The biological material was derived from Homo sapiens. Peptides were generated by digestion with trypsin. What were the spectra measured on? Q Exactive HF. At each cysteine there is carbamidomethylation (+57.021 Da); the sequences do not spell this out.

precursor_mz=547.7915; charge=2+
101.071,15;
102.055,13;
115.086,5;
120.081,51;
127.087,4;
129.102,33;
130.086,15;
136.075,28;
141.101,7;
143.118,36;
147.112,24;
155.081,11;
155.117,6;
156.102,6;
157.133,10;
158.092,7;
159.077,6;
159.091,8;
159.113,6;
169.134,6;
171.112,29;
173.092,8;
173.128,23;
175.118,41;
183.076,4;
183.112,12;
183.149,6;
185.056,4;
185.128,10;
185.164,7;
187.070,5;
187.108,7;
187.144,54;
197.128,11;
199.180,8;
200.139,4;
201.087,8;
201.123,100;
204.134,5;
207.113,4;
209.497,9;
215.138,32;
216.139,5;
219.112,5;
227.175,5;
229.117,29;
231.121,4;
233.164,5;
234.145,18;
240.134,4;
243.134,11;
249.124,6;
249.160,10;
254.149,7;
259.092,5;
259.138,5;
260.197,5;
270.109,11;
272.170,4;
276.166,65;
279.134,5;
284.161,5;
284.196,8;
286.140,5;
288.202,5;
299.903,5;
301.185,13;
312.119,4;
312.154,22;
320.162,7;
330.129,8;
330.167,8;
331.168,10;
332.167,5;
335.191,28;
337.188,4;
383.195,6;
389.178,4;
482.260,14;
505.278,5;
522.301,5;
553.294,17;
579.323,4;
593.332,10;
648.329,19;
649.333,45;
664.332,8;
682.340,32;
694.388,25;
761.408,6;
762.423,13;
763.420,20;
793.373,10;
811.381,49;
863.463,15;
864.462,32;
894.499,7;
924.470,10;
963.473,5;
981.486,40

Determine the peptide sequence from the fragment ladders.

Precursor at m/z 547.7915 and 2+, hence neutral mass 1093.568 Da.

Beginning at water plus a proton (19.018), read the y ions from the C-terminus:
y1 147.112: +128.094 = K
y2 234.145: +87.033 = S
y3 335.191: +101.046 = T
y4 482.260: +147.069 = F
y5 553.294: +71.034 = A
y6 682.340: +129.046 = E
y7 811.381: +129.041 = E
y8 924.470: +113.089 = L/I
y9 981.486: +57.016 = G
MH+ exceeds the last y ion by 113.09, corresponding to L/I

Reading the b ions from the N-terminus, with a proton (1.007) as the start:
b2 171.112: +170.105 = a gap consistent with A + V, or G + L/I
b3 284.196: +113.084 = L/I

Match = LGIEEAFTSK, mass (calc.) = 1093.566 Da. Note that the steps do not separate L from I.

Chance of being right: 0.99
Identified fragments:
| m/z | ion |
|---|---|
| 120.081 | imm F |
| 811.381 | y7 |
| 981.486 | y9 |
| 143.118 | a2 |
| 129.102 | y1-H2O |
| 682.340 | y6 |
| 171.112 | b2 |
| 335.191 | y3 |
| 147.112 | y1 |
| 234.145 | y2 |
| 553.294 | y5 |
| 130.086 | y1-NH3 |
| 482.260 | y4 |
| 102.055 | imm E |
| 793.373 | y7-H2O |
| 924.470 | y8 |
| 664.332 | y6-H2O |
| 284.196 | b3 |
| 330.129 | int EEA |
| 320.162 | int AFT |
| 963.473 | y9-H2O |
| 312.119 | int EEA-H2O |